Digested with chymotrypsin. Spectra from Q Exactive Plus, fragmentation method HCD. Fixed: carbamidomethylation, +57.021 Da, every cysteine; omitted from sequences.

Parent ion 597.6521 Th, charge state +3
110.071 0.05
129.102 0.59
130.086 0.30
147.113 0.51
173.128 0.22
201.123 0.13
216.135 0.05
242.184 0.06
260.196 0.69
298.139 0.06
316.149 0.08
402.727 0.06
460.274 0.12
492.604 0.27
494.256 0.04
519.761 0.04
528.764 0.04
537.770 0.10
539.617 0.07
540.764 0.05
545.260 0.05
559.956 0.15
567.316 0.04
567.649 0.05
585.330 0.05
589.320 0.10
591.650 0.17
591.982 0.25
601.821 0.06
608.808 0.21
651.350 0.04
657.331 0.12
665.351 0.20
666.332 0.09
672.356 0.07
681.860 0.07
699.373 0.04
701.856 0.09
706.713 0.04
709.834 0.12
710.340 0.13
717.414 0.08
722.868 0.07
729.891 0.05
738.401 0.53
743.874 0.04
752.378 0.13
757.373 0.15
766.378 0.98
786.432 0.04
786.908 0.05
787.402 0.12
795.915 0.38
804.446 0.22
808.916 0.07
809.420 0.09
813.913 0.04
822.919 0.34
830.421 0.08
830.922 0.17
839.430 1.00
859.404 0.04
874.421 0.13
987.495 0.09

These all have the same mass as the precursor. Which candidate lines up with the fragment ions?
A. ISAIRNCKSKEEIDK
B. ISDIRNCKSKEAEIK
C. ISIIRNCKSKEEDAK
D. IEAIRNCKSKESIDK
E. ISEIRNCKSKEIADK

It is B, ISDIRNCKSKEAEIK. Number of matched b and y ions: 5 for A, 24 for B, 7 for C, 4 for D and 6 for E.

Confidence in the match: 0.99
Annotated peaks:
| m/z | ion |
|---|---|
| 147.113 | y1 +K |
| 260.196 | y2 +I |
| 460.274 | y4 +AE |
| 589.320 | y5 +E |
| 717.414 | y6 +K |
| 804.446 | y7 +S |
| 402.727 | y7^2+ |
| 681.860 | y11^2+ |
| 738.401 | y12^2+ +I |
| 492.604 | y12^3+ |
| 795.915 | y13^2+ +D |
| 839.430 | y14^2+ +S |
| 559.956 | y14^3+ |
| 201.123 | b2 +IS |
| 316.149 | b3 +D |
| 585.330 | b5 +IR |
| 699.373 | b6 +N |
| 859.404 | b7 +C |
| 987.495 | b8 +K |
| 494.256 | b8^2+ |
| 537.770 | b9^2+ +S |
| 601.821 | b10^2+ +K |
| 666.332 | b11^2+ +E |
| 701.856 | b12^2+ +A |
| 766.378 | b13^2+ +E |
| 822.919 | b14^2+ +I |
| 129.102 | y1-H2O |
| 130.086 | y1-NH3 |
| 242.184 | y2-H2O |
| 786.432 | y7-H2O |
| 729.891 | y12-NH3^2+ |
| 786.908 | y13-H2O^2+ |
| 787.402 | y13-NH3^2+ |
| 830.421 | y14-H2O^2+ |
| 830.922 | y14-NH3^2+ |
| 298.139 | b3-H2O |
| 567.316 | b5-H2O |
| 528.764 | b9-H2O^2+ |
| 657.331 | b11-H2O^2+ |
| 757.373 | b13-H2O^2+ |
| 813.913 | b14-H2O^2+ |
| 173.128 | a2 |
| 591.650 | prec-H2O^3+ |
| 591.982 | prec-NH3^3+ |
| 216.135 | KS internal |